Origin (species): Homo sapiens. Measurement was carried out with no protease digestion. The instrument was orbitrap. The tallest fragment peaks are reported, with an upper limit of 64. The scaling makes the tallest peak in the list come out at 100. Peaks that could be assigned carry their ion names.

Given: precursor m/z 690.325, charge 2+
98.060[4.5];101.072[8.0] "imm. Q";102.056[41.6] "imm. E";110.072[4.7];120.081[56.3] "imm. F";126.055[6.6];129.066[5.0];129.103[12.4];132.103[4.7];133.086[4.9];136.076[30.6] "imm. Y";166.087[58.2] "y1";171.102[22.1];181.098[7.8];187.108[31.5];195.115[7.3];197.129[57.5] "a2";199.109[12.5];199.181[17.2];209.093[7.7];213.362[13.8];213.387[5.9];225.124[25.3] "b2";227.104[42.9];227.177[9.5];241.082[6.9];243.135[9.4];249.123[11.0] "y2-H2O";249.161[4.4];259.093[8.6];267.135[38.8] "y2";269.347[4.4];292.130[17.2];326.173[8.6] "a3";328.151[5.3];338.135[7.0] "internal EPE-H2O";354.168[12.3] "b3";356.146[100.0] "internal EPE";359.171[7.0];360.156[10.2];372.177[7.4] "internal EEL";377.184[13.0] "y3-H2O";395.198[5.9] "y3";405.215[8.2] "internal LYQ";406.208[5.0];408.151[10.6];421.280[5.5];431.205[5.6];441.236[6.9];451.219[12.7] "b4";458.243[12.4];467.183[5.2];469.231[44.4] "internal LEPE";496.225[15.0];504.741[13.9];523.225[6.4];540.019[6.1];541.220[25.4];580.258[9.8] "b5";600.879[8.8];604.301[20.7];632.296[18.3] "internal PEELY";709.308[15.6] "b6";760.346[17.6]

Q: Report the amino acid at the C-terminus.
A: Residue: phenylalanine (F).

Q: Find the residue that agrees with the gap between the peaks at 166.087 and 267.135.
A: That is a gap of 101.048, so it matches threonine (T) (residue mass 101.048).

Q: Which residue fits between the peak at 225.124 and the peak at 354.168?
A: Subtraction gives 129.044, which matches the residue mass of glutamate (E) (129.043).

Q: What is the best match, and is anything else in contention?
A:
1. (pyro)-QLEPEELYQTF (prob. 0.99)

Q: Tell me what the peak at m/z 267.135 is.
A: What appears at m/z 267.135 is y2, namely the last 2 residues (TF), charge 1+.